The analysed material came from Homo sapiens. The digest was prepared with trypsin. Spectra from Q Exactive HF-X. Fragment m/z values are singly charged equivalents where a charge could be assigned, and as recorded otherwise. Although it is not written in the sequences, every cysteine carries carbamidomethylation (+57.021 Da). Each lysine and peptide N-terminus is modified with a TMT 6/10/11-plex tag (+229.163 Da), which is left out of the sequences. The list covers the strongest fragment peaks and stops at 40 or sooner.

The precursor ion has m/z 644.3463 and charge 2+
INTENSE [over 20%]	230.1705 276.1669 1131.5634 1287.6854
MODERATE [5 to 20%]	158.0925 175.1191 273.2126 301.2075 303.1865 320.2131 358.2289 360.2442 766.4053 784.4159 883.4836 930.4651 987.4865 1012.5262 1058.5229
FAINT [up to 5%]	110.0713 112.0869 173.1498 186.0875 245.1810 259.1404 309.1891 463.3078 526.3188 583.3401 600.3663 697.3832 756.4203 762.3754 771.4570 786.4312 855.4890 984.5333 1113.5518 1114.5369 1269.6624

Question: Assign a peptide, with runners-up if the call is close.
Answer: AGPAGNSVETR
P(correct): 99%

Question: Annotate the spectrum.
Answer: 112.0869 [imm R-NH3], 158.0925 [y1-NH3+], 175.1191 [y1+], 230.1705 [intact tag], 259.1404 [y2-NH3+], 273.2126 [a1+], 276.1669 [y2+], 301.2075 [b1+], 358.2289 [b2+], 526.3188 [b4+], 583.3401 [b5+], 697.3832 [b6+], 756.4203 [a7+], 762.3754 [y7+], 766.4053 [b7-H2O+], 784.4159 [b7+], 855.4890 [a8+], 883.4836 [b8+], 930.4651 [y9+], 984.5333 [a9+], 987.4865 [y10+], 1012.5262 [b9+], 1287.6854 [prec+]

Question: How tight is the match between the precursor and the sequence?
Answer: theoretical_mz=644.3464; error=-0.1 ppm.